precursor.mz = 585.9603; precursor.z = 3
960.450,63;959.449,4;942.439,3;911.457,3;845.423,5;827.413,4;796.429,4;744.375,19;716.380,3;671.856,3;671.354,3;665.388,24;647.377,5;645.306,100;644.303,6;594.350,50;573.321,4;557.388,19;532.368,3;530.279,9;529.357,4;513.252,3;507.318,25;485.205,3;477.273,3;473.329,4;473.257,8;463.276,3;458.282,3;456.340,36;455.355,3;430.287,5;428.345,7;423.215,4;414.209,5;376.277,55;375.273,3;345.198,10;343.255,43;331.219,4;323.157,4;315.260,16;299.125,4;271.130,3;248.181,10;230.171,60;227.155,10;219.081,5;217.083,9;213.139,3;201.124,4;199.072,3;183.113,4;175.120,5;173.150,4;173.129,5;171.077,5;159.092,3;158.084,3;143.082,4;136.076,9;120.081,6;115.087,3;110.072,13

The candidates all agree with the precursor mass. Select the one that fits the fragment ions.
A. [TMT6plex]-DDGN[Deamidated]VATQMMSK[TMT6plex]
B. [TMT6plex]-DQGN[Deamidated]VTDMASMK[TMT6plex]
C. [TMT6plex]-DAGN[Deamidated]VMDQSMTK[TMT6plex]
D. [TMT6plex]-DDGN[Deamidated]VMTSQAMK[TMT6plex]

B, peptide [TMT6plex]-DQGN[Deamidated]VTDMASMK[TMT6plex]. b and y ion matches: 4 for A, 13 for B, 3 for C and 4 for D.

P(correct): 99%
Assigned peaks: 173.129 int(VT-CO) | 183.113 int(VT-H2O) | 199.072 int(TD-H2O) | 201.124 int(VT) | 217.083 int(TD) | 219.081 int(SM) | 230.171 intact tag | 345.198 b1 | 376.277 y1 | 473.257 b2 | 507.318 y2 | 513.252 b3-NH3 | 530.279 b3 | 594.350 y3 | 645.306 b4 | 647.377 y4-H2O | 665.388 y4 | 716.380 a5 | 744.375 b5 | 796.429 y5 | 827.413 b6-H2O | 845.423 b6 | 911.457 y6 | 942.439 b7-H2O | 960.450 b7